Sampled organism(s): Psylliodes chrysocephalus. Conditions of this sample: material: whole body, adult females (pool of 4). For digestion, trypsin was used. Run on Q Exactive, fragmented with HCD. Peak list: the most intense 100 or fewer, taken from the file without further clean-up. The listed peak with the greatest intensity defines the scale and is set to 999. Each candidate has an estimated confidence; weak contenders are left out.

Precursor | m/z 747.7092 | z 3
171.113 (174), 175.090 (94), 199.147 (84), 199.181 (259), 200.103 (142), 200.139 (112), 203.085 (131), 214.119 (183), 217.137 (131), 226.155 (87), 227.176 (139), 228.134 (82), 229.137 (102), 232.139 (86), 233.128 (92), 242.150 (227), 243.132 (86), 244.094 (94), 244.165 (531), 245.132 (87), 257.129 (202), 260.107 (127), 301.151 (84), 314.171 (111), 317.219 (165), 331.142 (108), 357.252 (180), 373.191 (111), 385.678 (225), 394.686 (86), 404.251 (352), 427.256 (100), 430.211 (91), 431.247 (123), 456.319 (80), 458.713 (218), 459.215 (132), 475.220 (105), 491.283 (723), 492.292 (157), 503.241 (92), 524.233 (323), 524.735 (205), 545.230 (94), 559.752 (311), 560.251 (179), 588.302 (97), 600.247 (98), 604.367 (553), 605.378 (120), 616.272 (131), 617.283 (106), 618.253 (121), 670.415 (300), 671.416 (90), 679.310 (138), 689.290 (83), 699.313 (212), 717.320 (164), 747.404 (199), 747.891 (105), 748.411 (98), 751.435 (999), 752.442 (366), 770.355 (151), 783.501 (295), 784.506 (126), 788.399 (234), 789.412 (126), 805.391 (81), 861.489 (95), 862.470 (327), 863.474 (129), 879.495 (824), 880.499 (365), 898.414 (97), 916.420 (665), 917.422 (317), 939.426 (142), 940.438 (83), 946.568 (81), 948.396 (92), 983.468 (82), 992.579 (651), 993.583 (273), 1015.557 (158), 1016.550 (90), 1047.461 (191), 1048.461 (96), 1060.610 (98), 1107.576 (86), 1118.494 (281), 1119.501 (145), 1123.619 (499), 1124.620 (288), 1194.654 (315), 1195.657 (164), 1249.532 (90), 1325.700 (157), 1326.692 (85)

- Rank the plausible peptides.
  VAMQDATAQMAMLQFISSGLK (near certain)

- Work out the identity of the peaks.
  [(317.219, "y3"), (404.251, "y4"), (491.283, "y5"), (604.367, "y6"), (751.435, "y7"), (879.495, "y8"), (992.579, "y9"), (1123.619, "y10"), (1194.654, "y11"), (1325.700, "y12"), (171.113, "b2"), (430.211, "b4"), (616.272, "b6"), (717.320, "b7"), (916.420, "b9"), (1047.461, "b10"), (1118.494, "b11"), (1249.532, "b12"), (861.489, "y8-H2O"), (862.470, "y8-NH3"), (431.247, "y8-H2O²⁺"), (699.313, "b7-H2O"), (770.355, "b8-H2O"), (898.414, "b9-H2O"), (175.090, "int AM-CO"), (200.103, "int AQ"), (203.085, "int AM"), (217.137, "int ML-CO"), (242.150, "int LQ"), (244.094, "int QD"), (245.132, "int ML"), (260.107, "int MQ"), (301.151, "int TAQ"), (331.142, "int AMQ"), (373.191, "int MLQ"), (752.442, "y7 13C"), (863.474, "y8-NH3 13C"), (880.499, "y8 13C"), (917.422, "b9 13C"), (993.583, "y9 13C"), (1048.461, "b10 13C"), (1119.501, "b11 13C"), (1124.620, "y10 13C"), (1195.657, "y11 13C")]

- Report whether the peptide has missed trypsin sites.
  No, none.

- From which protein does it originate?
  Aconitate hydratase, mitochondrial (PSYICH_LOCUS15597, A0A9P0GMS2), residues 102 to 122.

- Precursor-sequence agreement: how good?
  That is an error of +2.4 ppm, since the calculated m/z is 747.7074.

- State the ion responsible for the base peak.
  m/z 751.435, ion y7, the last 7 residues (FISSGLK), charge 1+.